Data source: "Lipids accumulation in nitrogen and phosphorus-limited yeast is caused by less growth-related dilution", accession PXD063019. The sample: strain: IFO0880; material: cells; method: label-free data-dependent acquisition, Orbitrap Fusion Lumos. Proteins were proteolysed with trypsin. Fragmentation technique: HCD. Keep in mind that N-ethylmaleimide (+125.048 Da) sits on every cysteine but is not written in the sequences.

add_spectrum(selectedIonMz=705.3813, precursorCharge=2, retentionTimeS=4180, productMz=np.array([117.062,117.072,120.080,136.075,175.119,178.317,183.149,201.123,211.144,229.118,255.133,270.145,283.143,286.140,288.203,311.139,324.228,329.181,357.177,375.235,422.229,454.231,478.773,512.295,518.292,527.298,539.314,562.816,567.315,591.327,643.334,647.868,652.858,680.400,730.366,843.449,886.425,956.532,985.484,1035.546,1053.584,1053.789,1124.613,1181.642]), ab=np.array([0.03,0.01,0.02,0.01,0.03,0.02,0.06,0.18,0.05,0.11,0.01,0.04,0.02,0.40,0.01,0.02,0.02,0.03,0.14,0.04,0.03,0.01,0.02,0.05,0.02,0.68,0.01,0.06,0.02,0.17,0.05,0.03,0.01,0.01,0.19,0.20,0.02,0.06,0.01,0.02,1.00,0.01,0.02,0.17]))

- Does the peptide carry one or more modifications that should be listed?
  No, none to report.

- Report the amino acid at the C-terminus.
  R = arginine.

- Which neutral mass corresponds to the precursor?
  First m/z − 1.00728, then × 2: 1408.748 Da.

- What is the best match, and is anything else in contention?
  DIGAPILSMHSIR, almost certain

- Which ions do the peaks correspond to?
  y(1) 175.119; int PI-CO 183.149; a(2) 201.123; int PI 211.144; b(2) 229.118; b(3) 286.140; y(2) 288.203; int PIL 324.228; a(4) 329.181; b(4) 357.177; y(3) 375.235; y(7)(2+) 422.229; b(5) 454.231; y(8)(2+) 478.773; y(4) 512.295; y(9)-H2O(2+) 518.292; y(9)(2+) 527.298; y(10)(2+) 562.816; b(6) 567.315; y(11)(2+) 591.327; y(5) 643.334; y(12)(2+) 647.868; b(7) 680.400; y(6) 730.366; y(7) 843.449; y(8) 956.532; y(9) 1053.584; y(11) 1181.642

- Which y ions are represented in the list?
  y1, y2, y3, y4, y5, y6, y7, y8, y9, y10, y11 and y12.

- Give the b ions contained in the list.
  b2, b3, b4, b5, b6 and b7.

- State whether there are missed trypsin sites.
  No missed sites.